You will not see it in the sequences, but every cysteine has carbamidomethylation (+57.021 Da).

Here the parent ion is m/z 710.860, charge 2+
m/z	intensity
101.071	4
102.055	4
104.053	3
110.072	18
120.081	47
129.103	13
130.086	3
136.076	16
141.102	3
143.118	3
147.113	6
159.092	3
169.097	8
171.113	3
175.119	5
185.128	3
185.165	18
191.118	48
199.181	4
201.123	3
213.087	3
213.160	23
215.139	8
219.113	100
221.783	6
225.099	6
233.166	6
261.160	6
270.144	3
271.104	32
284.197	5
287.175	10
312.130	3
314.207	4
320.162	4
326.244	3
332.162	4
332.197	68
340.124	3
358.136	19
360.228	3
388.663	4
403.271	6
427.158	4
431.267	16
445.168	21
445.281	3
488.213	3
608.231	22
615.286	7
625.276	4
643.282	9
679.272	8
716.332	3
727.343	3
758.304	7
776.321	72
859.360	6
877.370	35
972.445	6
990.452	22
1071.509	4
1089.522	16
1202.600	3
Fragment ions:
y2 271.104
y3 358.136
y4 445.168
y5 608.231
y6 679.272
y7 776.321
y7++ 388.663
y8 877.370
y9 990.452
y10 1089.522
y11 1202.600
b2 219.113
b3 332.197
b4 431.267
y3-H2O 340.124
y4-H2O 427.158
y7-H2O 758.304
y8-H2O 859.360
y9-H2O 972.445
y10-H2O 1071.509
a2 191.118
a4 403.271
int. PA-CO 141.102
int. PA 169.097
int. IV-CO 185.165
int. IV 213.160
int. LT 215.139
int. SH 225.099
int. FI-CO 233.166
int. FI 261.160
int. TPA 270.144
int. SSH 312.130
int. VLT 314.207
int. IVL 326.244
int. PAY 332.162
int. FIV 360.228
int. PAYSSH 643.282
immonium H 110.072
immonium F 120.081
immonium Y 136.076
Candidate peptides: {"AFIVLTPAYSSHD": "99%"}
Mods: none
Intensity explained: 87%
Bonds covered: 10 of 12
Precursor neutral mass: 1419.705 Da
Residues the ladder does not order: A1-F2, H12-D13

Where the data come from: The sample was taken from Homo sapiens. Fragmentation: HCD.